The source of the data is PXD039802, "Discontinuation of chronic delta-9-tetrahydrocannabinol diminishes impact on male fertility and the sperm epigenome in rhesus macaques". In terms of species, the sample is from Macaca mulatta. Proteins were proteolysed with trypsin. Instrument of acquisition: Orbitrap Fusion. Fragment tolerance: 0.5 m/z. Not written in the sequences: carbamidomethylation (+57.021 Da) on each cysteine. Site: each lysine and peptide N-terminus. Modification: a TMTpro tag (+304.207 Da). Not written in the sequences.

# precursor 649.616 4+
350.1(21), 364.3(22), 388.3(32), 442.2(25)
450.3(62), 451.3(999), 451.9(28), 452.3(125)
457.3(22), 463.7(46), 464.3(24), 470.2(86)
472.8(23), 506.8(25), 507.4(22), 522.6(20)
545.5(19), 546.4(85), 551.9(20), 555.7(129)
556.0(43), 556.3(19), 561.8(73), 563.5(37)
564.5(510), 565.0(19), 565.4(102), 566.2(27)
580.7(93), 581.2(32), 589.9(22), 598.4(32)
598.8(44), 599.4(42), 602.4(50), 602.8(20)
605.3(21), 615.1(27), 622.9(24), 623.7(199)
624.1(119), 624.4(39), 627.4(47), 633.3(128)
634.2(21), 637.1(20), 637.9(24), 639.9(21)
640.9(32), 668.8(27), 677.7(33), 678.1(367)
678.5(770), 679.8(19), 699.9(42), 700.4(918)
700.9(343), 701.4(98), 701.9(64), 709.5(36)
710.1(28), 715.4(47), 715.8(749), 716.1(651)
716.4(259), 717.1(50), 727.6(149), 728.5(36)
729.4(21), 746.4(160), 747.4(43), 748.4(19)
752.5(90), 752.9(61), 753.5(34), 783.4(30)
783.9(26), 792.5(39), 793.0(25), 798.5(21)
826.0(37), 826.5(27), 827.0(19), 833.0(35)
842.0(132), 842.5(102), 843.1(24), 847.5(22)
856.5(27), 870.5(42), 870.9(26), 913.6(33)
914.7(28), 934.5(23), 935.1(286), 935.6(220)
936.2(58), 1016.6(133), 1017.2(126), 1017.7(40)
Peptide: EFLHAAETPVPSVGEYLK - secure
Mods: only the fixed ones
Chemical formula: C108[13C]14H189N23[15N]4O34
Monoisotopic mass: 2594.4241 Da
Bonds covered: 6 of 17
Observed mass: 2594.435 Da
Order not fixed by the main ion series: E1-V10, P11-V13
Ions assigned: 451.3 is y1; 546.4 is y2-H2O; 564.5 is y2; 700.4 is b10 2+; 727.6 is y3; 728.5 is y3 M+1; 842.0 is b13 2+; 856.5 is y4; 913.6 is y5; 935.1 is b15 2+; 1016.6 is b16 2+